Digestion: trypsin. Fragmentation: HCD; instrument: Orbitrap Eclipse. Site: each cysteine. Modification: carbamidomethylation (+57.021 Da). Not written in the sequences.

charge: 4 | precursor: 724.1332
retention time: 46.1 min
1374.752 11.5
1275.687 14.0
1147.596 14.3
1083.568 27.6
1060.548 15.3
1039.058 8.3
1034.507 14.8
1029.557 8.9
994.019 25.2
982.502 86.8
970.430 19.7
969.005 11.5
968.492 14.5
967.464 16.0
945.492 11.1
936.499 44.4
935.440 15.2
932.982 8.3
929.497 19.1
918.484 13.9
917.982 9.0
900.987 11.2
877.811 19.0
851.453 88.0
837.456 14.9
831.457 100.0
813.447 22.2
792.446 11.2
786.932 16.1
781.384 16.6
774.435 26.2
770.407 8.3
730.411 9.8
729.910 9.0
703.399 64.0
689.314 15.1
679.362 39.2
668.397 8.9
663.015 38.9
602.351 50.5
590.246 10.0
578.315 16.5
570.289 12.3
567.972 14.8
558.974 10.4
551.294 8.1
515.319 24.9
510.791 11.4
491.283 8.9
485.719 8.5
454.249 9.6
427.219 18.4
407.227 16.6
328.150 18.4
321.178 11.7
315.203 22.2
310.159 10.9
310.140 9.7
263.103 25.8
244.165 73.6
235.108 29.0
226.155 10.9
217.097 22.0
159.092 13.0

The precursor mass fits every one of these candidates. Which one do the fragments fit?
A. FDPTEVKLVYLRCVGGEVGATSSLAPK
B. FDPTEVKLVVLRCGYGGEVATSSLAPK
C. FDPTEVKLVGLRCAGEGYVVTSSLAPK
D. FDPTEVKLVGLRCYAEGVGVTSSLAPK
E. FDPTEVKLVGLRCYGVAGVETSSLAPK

Answer: A, FDPTEVKLVYLRCVGGEVGATSSLAPK.

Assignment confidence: 0.99
What each peak is:
y2	244.165
y3	315.203
y5	515.319
y6	602.351
y7	703.399
y8	774.435
y9	831.457
y17^2+	851.453
y17^3+	567.972
y18^2+	932.982
y20^2+	1039.058
y25^3+	877.811
b2	263.103
b5	590.246
b6	689.314
b9	1029.557
b16^2+	917.982
b17^2+	982.502
b19^2+	1060.548
y2-H2O	226.155
y9-H2O	813.447
y9-H2O^2+	407.227
a2	235.108
internal-PTE-H2O	310.140
internal-PTE	328.150
internal-PTEV	427.219
internal-PTEVKL	668.397
b16^2+ 13C	918.484